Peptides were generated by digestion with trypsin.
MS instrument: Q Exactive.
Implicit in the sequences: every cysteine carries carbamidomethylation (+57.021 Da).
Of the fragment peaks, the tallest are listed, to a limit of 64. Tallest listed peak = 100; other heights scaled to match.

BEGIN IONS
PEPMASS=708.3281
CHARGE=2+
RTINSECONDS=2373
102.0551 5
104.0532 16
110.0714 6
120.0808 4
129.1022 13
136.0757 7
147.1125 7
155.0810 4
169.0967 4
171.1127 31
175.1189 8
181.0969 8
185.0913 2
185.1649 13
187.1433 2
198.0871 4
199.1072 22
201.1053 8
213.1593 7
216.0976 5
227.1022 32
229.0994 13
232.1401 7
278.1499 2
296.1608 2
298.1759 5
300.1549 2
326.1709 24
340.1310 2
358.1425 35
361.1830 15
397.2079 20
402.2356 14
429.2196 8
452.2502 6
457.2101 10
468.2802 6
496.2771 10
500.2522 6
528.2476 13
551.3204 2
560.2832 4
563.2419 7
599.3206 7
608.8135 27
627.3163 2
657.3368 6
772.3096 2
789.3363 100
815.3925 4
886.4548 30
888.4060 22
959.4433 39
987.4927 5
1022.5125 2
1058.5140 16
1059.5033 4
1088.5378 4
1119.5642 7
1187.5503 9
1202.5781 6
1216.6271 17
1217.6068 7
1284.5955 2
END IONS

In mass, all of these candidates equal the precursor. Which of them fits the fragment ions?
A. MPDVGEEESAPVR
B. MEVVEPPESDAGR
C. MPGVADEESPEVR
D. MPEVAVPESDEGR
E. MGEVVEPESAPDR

Choice D (MPEVAVPESDEGR).

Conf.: 99%
Matched peaks:
immonium E 102.0551
immonium M 104.0532
internal VA 171.1127
y1 175.1189
internal PE-CO 199.1072
a2 201.1053
internal PE 227.1022
b2 229.0994
y2 232.1401
internal EVA 300.1549
internal PEV 326.1709
b3-H2O 340.1310
b3 358.1425
y3 361.1830
internal PEVA 397.2079
a4 429.2196
b4 457.2101
internal PEVAV 496.2771
a5 500.2522
b5 528.2476
y5 563.2419
a6 599.3206
b6 627.3163
y7-NH3 772.3096
y7 789.3363
y8 888.4060
y9 959.4433
y10 1058.5140
y11 1187.5503
y12 1284.5955